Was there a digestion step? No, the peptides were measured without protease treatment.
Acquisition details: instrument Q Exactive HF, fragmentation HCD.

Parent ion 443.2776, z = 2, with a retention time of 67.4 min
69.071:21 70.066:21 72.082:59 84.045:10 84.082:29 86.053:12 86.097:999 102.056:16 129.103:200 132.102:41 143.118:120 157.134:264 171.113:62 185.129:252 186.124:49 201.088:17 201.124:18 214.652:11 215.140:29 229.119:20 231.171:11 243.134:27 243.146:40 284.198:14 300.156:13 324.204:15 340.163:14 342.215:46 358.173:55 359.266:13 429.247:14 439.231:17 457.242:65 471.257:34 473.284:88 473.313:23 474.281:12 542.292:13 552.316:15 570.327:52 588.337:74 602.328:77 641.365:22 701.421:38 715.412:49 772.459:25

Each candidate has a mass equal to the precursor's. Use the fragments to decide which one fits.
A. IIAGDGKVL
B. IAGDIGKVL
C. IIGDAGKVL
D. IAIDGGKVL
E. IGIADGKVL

Option: D; peptide: IAIDGGKVL. Counting the matched b and y ions gives 5 for A, 6 for B, 5 for C, 8 for D and 6 for E.

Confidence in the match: 0.99
Labelled peaks:
86.097  immonium L/I
157.134  a2
185.129  b2
588.337  y6
72.082  immonium V
358.173  int. DGGK
570.327  y6-H2O
186.124  int. GK
342.215  int. GGKV
132.102  y1
243.146  int. GGK
701.421  y7
84.082  immonium K-NH3
772.459  y8
473.313  y5
229.119  int. ID
201.124  int. ID-CO
359.266  y3
300.156  int. AID
231.171  y2